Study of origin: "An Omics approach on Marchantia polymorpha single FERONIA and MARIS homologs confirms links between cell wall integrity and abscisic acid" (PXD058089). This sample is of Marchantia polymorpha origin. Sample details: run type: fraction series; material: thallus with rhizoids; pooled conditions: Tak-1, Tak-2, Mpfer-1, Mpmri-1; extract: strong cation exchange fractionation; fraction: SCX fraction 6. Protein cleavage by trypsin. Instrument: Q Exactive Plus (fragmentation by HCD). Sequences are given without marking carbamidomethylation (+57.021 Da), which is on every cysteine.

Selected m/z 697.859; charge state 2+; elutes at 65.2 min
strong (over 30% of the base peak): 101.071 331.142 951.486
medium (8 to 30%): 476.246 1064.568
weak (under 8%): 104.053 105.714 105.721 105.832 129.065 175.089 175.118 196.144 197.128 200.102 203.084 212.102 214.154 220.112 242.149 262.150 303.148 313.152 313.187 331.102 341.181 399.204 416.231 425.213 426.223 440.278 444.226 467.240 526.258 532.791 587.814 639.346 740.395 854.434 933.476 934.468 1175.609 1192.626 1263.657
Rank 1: MAQLPNTITYSR
Confidence: 0.99
Chemical formula: C60H99N17O19S
Backbone bonds with an ion: 11 of 11
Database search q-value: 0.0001
Measured neutral mass: 1393.703 Da
Order not fixed by the main ion series: none
Explained peaks: 101.071 (imm(Q)), 104.053 (imm(M)), 175.089 (a2), 175.118 (y1), 200.102 (int(AQ)), 203.084 (b2), 212.102 (int(PN)), 214.154 (int(QL-CO)), 242.149 (int(QL)), 262.150 (y2), 303.148 (a3), 313.187 (int(AQL)), 331.142 (b3), 416.231 (a4), 425.213 (y3), 444.226 (b4), 467.240 (y8-H2O(2+)), 476.246 (y8(2+)), 526.258 (y4), 532.791 (y9(2+)), 587.814 (y10-H2O(2+)), 639.346 (y5), 740.395 (y6), 854.434 (y7), 933.476 (y8-H2O), 934.468 (y8-NH3), 951.486 (y8), 1064.568 (y9), 1175.609 (y10-NH3), 1192.626 (y10), 1263.657 (y11)